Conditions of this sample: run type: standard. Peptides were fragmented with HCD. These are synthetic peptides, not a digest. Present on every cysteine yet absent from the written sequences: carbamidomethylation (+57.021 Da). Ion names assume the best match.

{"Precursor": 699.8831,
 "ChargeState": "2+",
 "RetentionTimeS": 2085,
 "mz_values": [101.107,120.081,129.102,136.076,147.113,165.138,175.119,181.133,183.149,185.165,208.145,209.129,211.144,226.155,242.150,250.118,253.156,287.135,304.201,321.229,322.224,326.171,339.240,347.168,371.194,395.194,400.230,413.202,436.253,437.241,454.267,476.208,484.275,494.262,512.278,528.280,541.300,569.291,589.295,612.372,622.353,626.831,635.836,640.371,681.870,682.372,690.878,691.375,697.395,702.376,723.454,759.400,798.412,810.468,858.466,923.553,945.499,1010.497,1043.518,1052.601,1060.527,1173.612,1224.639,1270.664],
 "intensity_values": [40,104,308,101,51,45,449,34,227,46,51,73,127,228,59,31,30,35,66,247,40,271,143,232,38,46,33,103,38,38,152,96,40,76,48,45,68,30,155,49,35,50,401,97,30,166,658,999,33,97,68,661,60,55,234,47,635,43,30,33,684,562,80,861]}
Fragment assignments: y1 +R (175.119), y3 +GD (347.168), y4 +E (476.208), y5 +L (589.295), y6 +L (702.376), y7 +G (759.400), y8 +V (858.466), y9 +S (945.499), y10 +D (1060.527), y11 +L (1173.612), y12 +P (1270.664), y12++ (635.836), b2 +KP (226.155), b3 +L (339.240), b4 +D (454.267), b5 +S (541.300), b6 +V (640.371), b7 +G (697.395), b8 +L (810.468), b9 +L (923.553), b10 +E (1052.601), b12 +GD (1224.639), y7-H2O++ (371.194), y12-H2O++ (626.831), b2-H2O (208.145), b2-NH3 (209.129), b3-H2O (321.229), b4-H2O (436.253), b4-NH3 (437.241), b6-H2O (622.353), a1 (101.107), a6 (612.372), precursor-H2O++ (690.878), precursor-NH3++ (691.375), int(PL-CO) (183.149), int(PL) (211.144), int(PLD) (326.171), int(PLDS) (413.202), int(PLDSVG) (569.291)
Interpretation: KPLDSVGLLEGDR
Chance of being right: 0.99
Modifications: none | Chemical formula: C60H103N17O21 | Monoisotopic mass: 1397.7514 Da | Precursor neutral mass: 1397.752 Da | Residues whose order the peaks leave open: G11-D12